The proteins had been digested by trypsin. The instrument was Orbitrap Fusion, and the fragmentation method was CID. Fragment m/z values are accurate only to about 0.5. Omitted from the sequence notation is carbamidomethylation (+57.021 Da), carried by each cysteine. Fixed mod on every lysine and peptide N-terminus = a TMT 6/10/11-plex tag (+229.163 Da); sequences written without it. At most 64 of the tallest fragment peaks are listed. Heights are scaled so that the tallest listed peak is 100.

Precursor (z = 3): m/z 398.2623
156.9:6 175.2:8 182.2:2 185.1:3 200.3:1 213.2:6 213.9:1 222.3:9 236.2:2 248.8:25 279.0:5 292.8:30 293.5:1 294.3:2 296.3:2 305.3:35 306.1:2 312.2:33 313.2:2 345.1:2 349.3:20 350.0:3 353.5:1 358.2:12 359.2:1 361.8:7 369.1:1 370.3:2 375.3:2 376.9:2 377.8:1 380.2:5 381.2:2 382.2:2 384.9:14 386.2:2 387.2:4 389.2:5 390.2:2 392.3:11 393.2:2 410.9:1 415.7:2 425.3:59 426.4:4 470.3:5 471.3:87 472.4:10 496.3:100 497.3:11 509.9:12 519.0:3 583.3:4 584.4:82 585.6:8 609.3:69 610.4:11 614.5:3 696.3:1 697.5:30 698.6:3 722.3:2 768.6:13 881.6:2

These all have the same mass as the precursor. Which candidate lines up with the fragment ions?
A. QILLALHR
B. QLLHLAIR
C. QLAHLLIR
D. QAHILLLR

A, that is, QILLALHR.

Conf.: 99%
Interpreted peaks:
y4+	496.3
b2+	471.3
b3+	584.4
y5+	609.3
y3+	425.3
y5++	305.3
y2+	312.2
b3++	292.8
b4+	697.5
y4++	248.8
b4++	349.3
b5++	384.9
b5+	768.6
b7++	509.9
b1+	358.2
y5+ isotope	610.4
precursor-H2O+++	392.3
y4+ isotope	497.3
b2+ isotope	472.4
y1+	175.2
y6++	361.8
y3++	213.2
y3+ isotope	426.4
b4+ isotope	698.6
b6+	881.6
y2-H2O+	294.3
b1+ isotope	359.2